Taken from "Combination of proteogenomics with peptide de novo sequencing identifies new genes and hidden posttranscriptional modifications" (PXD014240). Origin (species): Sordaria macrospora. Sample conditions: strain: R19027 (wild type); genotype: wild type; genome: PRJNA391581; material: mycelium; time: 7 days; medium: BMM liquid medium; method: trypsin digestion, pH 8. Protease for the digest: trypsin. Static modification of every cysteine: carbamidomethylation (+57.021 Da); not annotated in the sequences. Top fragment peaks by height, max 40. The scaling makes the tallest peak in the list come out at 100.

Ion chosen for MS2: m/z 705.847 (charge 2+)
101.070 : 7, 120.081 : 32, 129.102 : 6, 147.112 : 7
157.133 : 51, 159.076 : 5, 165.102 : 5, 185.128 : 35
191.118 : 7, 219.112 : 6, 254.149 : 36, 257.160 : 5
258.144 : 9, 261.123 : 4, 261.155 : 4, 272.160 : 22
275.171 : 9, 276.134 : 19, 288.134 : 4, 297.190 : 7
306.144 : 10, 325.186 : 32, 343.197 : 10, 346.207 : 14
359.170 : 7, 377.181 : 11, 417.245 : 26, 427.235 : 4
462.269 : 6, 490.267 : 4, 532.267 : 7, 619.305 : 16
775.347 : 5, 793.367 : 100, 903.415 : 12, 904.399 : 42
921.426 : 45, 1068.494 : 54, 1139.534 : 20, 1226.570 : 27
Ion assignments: 147.112 y1 +K, 275.171 y2 +Q, 346.207 y3 +A, 417.245 y4 +A, 532.267 y5 +D, 619.305 y6 +S, 793.367 y8 +SS, 921.426 y9 +Q, 1068.494 y10 +F, 1139.534 y11 +A, 1226.570 y12 +S, 185.128 b2 +AL, 272.160 b3 +S, 343.197 b4 +A, 490.267 b5 +F, 129.102 y1-H2O, 257.160 y2-H2O, 258.144 y2-NH3, 903.415 y9-H2O, 904.399 y9-NH3, 254.149 b3-H2O, 325.186 b4-H2O, 157.133 a2, 462.269 a5, 159.076 internal-SA, 191.118 internal-AF-CO, 219.112 internal-AF, 276.134 internal-FQ, 288.134 internal-SAF-H2O, 306.144 internal-SAF, 101.070 imm(Q), 120.081 imm(F)
Possible sequences:
1. ALSAFQSSSDAAQK | 0.99
Mods: none
Formula: C59H95N17O23
Theoretical neutral mass: 1409.6787 Da
Explained intensity: 94%
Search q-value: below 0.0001
Protein match: Nicotinamide-nucleotide adenylyltransferase (SMACR_08788, A0A8S8ZFN5)
Residues: 34-47
Species: Sordaria macrospora
Neutral mass: 1409.679 Da
Order taken from the database: A1-L2